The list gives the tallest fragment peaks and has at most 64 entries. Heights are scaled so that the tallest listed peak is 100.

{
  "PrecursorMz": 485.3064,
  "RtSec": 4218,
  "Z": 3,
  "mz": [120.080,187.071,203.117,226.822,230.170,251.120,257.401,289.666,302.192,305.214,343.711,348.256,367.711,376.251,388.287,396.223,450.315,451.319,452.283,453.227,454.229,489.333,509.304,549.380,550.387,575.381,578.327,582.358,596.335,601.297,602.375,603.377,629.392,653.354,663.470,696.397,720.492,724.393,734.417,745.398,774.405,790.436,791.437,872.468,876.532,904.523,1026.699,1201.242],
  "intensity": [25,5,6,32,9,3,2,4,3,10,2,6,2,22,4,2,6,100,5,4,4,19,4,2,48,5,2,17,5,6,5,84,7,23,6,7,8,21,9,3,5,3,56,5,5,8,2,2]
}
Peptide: [TMTpro]-AINMGLVK[TMTpro] - confident
Mods: a TMTpro tag on the N-terminus and a TMTpro tag on K8
Precursor error: -0.7 ppm
Explained intensity: 63%
Bonds covered: 7 of 7
Precursor neutral mass: 1452.897 Da
Peak annotations: 305.214 is cleaved tag, 348.256 is a1, 376.251 is b1, 451.319 is y1, 489.333 is b2, 550.387 is y2, 575.381 is a3, 603.377 is b3, 663.470 is y3, 720.492 is y4, 734.417 is b4, 774.405 is b5-NH3, 791.437 is b5, 876.532 is a6, 904.523 is b6

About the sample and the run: For digestion, trypsin was used. Tandem mass spectra were obtained on Orbitrap Fusion Lumos.